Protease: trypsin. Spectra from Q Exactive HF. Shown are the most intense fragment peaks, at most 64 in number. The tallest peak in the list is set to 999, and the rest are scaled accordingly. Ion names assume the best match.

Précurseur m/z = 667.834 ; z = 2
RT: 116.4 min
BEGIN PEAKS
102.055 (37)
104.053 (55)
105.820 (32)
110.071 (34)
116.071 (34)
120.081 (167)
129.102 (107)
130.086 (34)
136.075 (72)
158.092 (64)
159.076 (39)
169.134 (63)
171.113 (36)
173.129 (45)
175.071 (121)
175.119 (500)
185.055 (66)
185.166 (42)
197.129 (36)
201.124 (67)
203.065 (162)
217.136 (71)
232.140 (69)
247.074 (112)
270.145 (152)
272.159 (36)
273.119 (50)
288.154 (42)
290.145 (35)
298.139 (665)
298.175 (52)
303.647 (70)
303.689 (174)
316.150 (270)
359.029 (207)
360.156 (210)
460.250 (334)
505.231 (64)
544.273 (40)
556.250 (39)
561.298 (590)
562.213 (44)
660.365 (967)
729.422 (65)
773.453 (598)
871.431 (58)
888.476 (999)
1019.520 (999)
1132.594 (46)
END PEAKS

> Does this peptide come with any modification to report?
None.

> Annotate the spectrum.
104.053: immonium M
158.092: y1-NH3
159.076: int TG
171.113: int GL
173.129: int SI-CO
175.071: a2
175.119: y1
185.055: b2-H2O
201.124: int SI
203.065: b2
247.074: int MD
272.159: int TGL
273.119: y2-NH3
288.154: a3
290.145: y2
298.139: b3-H2O
316.150: b3
360.156: int IMD
460.250: y4
544.273: y5-NH3
561.298: y5
562.213: b5
660.365: y6
773.453: y7
888.476: y8
1019.520: y9
1132.594: y10

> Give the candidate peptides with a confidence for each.
DSIMDIVTGLDR (confidence 99%)

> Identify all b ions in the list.
b2, b3 and b5.

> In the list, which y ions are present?
y1, y2, y4, y5, y6, y7, y8, y9 and y10.

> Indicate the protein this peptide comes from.
Transcriptional regulatory protein DltR (gcrR, Q9S151), residues 83 to 94 (not unique: other genes encoding it, 1).